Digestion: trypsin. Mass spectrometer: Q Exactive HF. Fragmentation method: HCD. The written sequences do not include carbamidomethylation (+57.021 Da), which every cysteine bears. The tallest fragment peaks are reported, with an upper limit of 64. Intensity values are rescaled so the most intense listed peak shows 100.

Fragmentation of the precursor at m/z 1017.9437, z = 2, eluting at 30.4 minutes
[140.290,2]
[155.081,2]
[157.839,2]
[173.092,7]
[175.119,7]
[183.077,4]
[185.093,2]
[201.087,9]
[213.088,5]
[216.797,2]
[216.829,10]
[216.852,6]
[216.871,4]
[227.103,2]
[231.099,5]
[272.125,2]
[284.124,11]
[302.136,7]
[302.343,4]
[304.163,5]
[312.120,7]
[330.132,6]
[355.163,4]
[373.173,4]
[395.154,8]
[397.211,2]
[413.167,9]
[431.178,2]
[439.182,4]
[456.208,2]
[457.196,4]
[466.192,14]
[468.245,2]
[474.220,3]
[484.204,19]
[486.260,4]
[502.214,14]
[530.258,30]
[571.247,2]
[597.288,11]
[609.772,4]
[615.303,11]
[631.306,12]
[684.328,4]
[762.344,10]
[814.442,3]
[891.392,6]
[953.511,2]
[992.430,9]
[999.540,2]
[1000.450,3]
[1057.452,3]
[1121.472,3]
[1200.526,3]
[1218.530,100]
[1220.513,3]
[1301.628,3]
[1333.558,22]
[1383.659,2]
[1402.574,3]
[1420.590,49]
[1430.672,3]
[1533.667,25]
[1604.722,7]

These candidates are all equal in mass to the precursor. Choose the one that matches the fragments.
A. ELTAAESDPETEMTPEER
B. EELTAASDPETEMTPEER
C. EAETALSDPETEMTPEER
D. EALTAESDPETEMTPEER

Which one? C, EAETALSDPETEMTPEER. Matches among the b and y ions: 14 for A, 13 for B, 19 for C and 15 for D.

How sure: 99%
Ions assigned: y1 +R at 175.119, y2 +E at 304.163, y4 +PE at 530.258, y5 +T at 631.306, y6 +M at 762.344, y7 +E at 891.392, y8 +T at 992.430, y9 +E at 1121.472, y10 +P at 1218.530, y10(2+) at 609.772, y11 +D at 1333.558, y12 +S at 1420.590, y13 +L at 1533.667, y14 +A at 1604.722, b2 +EA at 201.087, b3 +E at 330.132, b4 +T at 431.178, b5 +A at 502.214, b6 +L at 615.303, y10-H2O at 1200.526, y12-H2O at 1402.574, b2-H2O at 183.077, b3-H2O at 312.120, b4-H2O at 413.167, b5-H2O at 484.204, b6-H2O at 597.288, b7-H2O at 684.328, a2 at 173.092, a3 at 302.136, a5 at 474.220, internal DP-CO at 185.093, internal DP at 213.088, internal PE at 227.103, internal ET at 231.099, internal AETA at 373.173, internal PETE at 457.196